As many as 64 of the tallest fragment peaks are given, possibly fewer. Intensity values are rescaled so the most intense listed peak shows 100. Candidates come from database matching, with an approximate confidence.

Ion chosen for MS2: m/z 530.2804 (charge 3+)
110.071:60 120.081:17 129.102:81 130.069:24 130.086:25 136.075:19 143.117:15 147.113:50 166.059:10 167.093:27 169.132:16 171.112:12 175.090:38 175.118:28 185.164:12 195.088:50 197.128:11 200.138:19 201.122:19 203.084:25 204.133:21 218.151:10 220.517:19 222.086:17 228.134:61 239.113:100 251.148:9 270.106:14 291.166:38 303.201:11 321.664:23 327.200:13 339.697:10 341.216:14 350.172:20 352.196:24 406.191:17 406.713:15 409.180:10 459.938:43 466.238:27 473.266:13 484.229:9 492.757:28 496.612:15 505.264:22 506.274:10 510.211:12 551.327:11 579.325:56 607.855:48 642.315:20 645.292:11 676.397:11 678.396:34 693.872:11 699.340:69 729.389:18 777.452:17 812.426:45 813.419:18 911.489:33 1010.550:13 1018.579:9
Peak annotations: y1 (147.113), y2 (218.151), y9 (1018.579), y11^2 (607.855), y13^2 (693.872), y14^2 (729.389), b2 (203.084), y1-H2O (129.102), y1-NH3 (130.086), y2-H2O (200.138), y2-NH3 (201.122), a2 (175.090), Imm-F (120.081)
Best match: MAGDPVANVRFNVAK
Estimated confidence: probable, 90%
Mods: none
Monoisotopic mass: 1587.8191 Da
Mass error: +0.1 ppm
Share of listed intensity explained: 23%
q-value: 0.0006
Protein: Serine/threonine-protein phosphatase 2A 65 kDa regulatory subunit A alpha isoform (PPP2R1A, P30153)
Order taken from the database: G3-D4, P5-V6, A7-V13

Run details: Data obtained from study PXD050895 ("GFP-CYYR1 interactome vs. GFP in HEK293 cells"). Source species: Homo sapiens. The sample: strain: HEK293; material: cell lysate; extract: GFP-Trap affinity pull-down. Enzyme used for proteolysis: trypsin. Instrument used: Q Exactive HF-X. Fragmentation used: HCD.